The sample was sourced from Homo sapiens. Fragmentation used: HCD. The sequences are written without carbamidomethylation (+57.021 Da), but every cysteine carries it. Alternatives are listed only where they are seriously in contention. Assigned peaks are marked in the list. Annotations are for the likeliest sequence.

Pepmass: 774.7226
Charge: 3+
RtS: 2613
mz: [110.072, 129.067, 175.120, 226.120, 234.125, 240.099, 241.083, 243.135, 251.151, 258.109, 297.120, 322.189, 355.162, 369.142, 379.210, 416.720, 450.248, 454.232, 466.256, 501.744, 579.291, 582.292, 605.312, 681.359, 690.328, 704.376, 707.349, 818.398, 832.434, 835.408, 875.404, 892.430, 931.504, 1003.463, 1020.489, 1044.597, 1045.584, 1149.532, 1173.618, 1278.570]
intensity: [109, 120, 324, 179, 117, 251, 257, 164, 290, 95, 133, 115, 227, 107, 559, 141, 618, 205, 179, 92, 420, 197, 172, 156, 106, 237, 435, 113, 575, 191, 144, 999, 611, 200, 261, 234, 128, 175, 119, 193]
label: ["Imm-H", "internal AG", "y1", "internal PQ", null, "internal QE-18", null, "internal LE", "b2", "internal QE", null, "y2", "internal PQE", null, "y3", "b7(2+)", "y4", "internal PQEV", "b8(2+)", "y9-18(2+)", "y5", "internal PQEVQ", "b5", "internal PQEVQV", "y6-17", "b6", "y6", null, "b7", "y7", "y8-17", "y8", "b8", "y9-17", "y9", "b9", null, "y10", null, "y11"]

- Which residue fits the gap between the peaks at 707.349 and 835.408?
  The difference is 128.059, which corresponds to glutamine (Q), residue mass 128.059.

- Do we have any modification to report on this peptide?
  Modifications to report: none.

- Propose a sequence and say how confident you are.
    LHPQEVQVLEEQGQQEAGFR (high, 99%)

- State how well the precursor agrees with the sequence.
  Compared with the calculated m/z (774.7206), the error amounts to +2.6 ppm.